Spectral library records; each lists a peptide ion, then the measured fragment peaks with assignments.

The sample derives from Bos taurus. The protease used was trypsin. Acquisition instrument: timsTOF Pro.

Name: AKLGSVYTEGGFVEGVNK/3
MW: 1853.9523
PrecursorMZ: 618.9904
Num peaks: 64
262.127 7
312.156 6
396.238 5
396.715 8 y7++
410.731 7 b8++
410.744 6
417.247 19 y4
453.258 6
461.252 8
466.249 6 b9-H2O++
489.766 6
495.264 9
503.765 12 b10++
523.285 6
527.511 6
532.273 7 b11++
546.290 73 y5
556.342 21 b6
568.782 13 y11++
573.810 7
581.987 7
583.642 12
584.322 7
591.814 33
592.062 6
592.266 8
592.296 6
594.063 6
596.807 6 b12-H2O++
599.566 8
600.301 6
602.045 5
604.325 7
605.576 8
605.808 7 b12++
606.994 9
612.988 42 precursor-H2O+++
613.960 8
613.982 5
614.792 6
628.308 6
632.832 6
645.355 100 y6
653.777 6
655.349 14 b13++
661.828 8
681.399 5
719.409 52 b7
741.326 6
744.358 5
750.357 8
792.429 15 y7
802.433 10 b8-H2O
819.434 6
820.448 6 b8
821.458 6 b8 isotope
828.936 6
842.904 6
849.443 24 y8
906.467 76 y9
908.462 12
1035.518 6 y10
1063.539 17 b11
1064.528 12
Certainty: 99%

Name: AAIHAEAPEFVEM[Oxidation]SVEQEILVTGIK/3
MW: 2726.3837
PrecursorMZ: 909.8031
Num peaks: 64
317.219 21 y3
418.267 62 y4
419.281 22
445.055 25
450.786 19
517.338 55 y5
543.749 31
568.792 68 b11++
593.316 19
620.339 20
630.419 41 y6
633.811 48
664.335 30 b7
706.830 19 b13++
707.325 27 b13++ isotope
717.839 17
728.341 25
732.389 18
741.361 21
742.376 31
743.504 60 y7
750.343 27 b14++
750.847 31 b14++ isotope
751.836 21
756.580 20
760.043 20
790.875 88 b15-H2O++
791.382 100 b15-H2O++ isotope
796.412 29 y14++
797.916 25
799.881 32 b15++
812.894 22
830.196 20
853.958 21
864.404 48 b16++
864.670 59
865.902 27
869.853 18
875.257 31
890.431 50 b9
897.737 20
904.131 58 precursor-NH3+++
904.479 27
912.462 20
964.820 24
980.009 20
992.956 21 b18++
993.447 54
1001.602 25
1038.532 20
1050.024 57
1051.535 20
1085.203 19
1106.028 33 b20++
1108.037 31
1129.661 47 y10
1130.638 23
1136.576 19 b11
1155.575 46 b21++
1155.593 18
1206.278 19
1207.100 35
1282.132 24 b24-H2O++
1330.617 18
Certainty: 99%

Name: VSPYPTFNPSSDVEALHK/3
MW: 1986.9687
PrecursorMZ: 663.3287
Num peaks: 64
233.131 6
261.125 5 PY internal
284.172 4 y2
348.706 2 y6++
409.202 2
441.212 3
444.705 2
447.222 3 b4
450.239 3
452.725 4
460.219 7 PTFN internal
514.591 14
515.246 3
541.777 17 y10++
568.950 3
569.280 4
580.623 2
589.290 2
595.294 5
595.628 7
595.955 3
595.970 4
597.336 5 y5
598.795 3 y11++
601.298 69 y16+++
601.607 2
602.622 3
607.295 2
607.971 2
614.326 2
624.295 3
624.961 5
630.308 27 y17+++
633.039 2
637.084 2
638.069 2
642.539 3
643.512 3
647.329 3
652.329 3
657.322 7 precursor-H2O+++
658.309 2
659.561 4
672.328 2 y12++
696.399 3 y6
699.335 4
708.343 3
720.334 7 PYPTFN internal
722.853 5 y13++
740.939 2
742.876 2
753.342 2
762.376 5 y14-H2O++
771.383 100 y14++
811.425 4 y7
844.408 4 y15-NH3++
852.914 12 y15++
854.431 2
888.407 2
898.458 10 y8
901.441 25 y16++
907.447 3
944.956 6 y17++
1082.546 5 y10
Certainty: 99%

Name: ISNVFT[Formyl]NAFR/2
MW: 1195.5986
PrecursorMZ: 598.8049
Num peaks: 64
297.156 9 b3-H2O
315.163 8 b3
322.188 2 y2
324.194 3
330.195 2
340.124 2
347.674 2
372.222 2
386.240 8 a4
414.235 13 b4
436.739 3
440.218 2
449.224 2
453.793 2
474.596 2
476.764 2
478.912 3
481.716 3
489.197 2
490.255 2
498.741 3
498.752 8 y8++
502.733 2
507.272 6 y4
512.764 2
534.314 2
535.294 2
542.766 3
543.267 4
545.726 2
546.193 2
557.286 2
557.809 3
576.053 2
578.289 2
581.295 3
582.281 2
588.323 2
589.842 2
590.302 19 precursor-NH3++
591.273 2
593.662 2
593.982 2
595.496 2
595.573 2
612.811 2
614.831 2
616.195 2
618.297 5 y5-H2O
620.308 2
636.312 19 y5
664.965 2
737.371 2
754.379 2
758.379 2
783.377 100 y6
793.373 2
821.408 2
823.468 2
827.372 2
882.450 15 y7
926.114 2
996.487 16 y8
1083.523 14 y9
Certainty: 90%